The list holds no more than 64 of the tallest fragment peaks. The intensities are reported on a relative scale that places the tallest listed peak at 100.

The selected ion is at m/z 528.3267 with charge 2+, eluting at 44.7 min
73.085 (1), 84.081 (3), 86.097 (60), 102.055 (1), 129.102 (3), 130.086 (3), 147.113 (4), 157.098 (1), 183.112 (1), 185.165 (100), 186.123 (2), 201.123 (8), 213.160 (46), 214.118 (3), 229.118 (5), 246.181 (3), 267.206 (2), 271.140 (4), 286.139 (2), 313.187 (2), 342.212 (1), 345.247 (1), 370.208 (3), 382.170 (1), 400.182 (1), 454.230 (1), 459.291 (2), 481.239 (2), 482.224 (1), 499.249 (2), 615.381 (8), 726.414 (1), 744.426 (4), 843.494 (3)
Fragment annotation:
- y1 +K, 147.113
- y2 +V, 246.181
- y3 +V, 345.247
- y4 +N, 459.291
- y6 +GV, 615.381
- y7 +E, 744.426
- y8 +V, 843.494
- b2 +VL, 213.160
- y1-H2O, 129.102
- y1-NH3, 130.086
- y7-H2O, 726.414
- a2, 185.165
- int(GV), 157.098
- int(VN-CO), 186.123
- int(VE-CO), 201.123
- int(VN), 214.118
- int(VE), 229.118
- int(GVN), 271.140
- int(VEG), 286.139
- int(VNV), 313.187
- int(GVNV), 370.208
- int(EGVN), 400.182
- imm K-NH3, 84.081
- imm L/I, 86.097
- imm E, 102.055
Leading candidate: VLVEGVNVVK (prob. 0.99)
Calculated mass: 1054.6386 Da | Error: +0.2 ppm | Explained intensity: 95% | Cleavages seen: 7 of 9

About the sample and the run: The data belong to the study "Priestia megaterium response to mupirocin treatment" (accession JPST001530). Material from Priestia megaterium NBRC 15308 = ATCC 14581 was analysed. Experimental condition: strain: NBRC 15308 (ATCC 14581). The proteins were cleaved with trypsin. The instrument used was Q Exactive.